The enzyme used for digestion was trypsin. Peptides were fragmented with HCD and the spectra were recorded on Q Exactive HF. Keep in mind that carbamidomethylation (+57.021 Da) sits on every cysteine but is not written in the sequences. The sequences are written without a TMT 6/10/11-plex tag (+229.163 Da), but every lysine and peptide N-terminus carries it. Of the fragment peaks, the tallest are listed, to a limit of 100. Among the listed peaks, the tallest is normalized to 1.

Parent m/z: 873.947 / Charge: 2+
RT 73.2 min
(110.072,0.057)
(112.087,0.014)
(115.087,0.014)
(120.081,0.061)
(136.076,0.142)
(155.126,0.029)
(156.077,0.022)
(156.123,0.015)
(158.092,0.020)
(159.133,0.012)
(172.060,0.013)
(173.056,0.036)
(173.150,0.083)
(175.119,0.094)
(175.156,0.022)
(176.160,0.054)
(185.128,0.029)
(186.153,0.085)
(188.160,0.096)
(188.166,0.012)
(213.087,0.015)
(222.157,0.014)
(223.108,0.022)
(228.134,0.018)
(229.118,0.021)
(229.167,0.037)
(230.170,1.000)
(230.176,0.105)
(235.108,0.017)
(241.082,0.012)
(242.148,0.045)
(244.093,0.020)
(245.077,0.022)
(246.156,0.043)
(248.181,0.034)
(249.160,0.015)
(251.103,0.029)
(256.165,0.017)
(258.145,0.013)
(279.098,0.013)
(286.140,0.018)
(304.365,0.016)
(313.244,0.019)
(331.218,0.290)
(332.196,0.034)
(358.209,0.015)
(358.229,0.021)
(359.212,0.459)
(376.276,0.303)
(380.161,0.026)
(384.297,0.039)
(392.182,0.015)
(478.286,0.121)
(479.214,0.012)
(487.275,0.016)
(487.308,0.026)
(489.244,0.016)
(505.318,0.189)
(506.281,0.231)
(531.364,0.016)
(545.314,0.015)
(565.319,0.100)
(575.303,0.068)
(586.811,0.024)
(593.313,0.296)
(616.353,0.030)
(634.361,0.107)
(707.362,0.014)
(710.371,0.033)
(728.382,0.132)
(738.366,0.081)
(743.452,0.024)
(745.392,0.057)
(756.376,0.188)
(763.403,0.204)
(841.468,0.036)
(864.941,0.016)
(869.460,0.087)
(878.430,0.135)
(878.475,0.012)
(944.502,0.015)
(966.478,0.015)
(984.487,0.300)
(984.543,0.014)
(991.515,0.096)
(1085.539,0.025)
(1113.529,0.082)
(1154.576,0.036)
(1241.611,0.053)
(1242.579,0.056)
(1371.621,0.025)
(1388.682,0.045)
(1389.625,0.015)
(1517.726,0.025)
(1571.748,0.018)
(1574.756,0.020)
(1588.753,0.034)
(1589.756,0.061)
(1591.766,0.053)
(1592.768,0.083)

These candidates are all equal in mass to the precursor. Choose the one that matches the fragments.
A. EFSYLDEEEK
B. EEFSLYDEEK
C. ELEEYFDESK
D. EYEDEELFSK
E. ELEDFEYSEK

The peptide is EFSYLDEEEK (A).

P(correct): 0.99
Peak identities: 230.170 -> tag ion, 359.212 -> b(1), 376.276 -> y(1), 984.487 -> b(6), 593.313 -> b(3), 331.218 -> a(1), 506.281 -> b(2), 763.403 -> y(4), 505.318 -> y(2), 756.376 -> b(4), 136.076 -> immonium Y, 878.430 -> y(5), 728.382 -> a(4), 478.286 -> a(2), 634.361 -> y(3), 565.319 -> a(3), 991.515 -> y(6), 869.460 -> b(5), 1113.529 -> b(7), 738.366 -> b(4)-18, 575.303 -> b(3)-18, 120.081 -> immonium F, 745.392 -> y(4)-18, 1242.579 -> b(8), 1241.611 -> y(8), 1388.682 -> y(9), 1154.576 -> y(7), 841.468 -> a(5), 616.353 -> y(3)-18, 251.103 -> internal SY, 487.308 -> y(2)-18, 1085.539 -> a(7), 1371.621 -> b(9), 245.077 -> internal DE, 223.108 -> internal SY-28, 229.118 -> internal LD, 235.108 -> internal FS, 864.941 -> p-18^2+, 966.478 -> b(6)-18, 392.182 -> internal YLD, 479.214 -> internal SYLD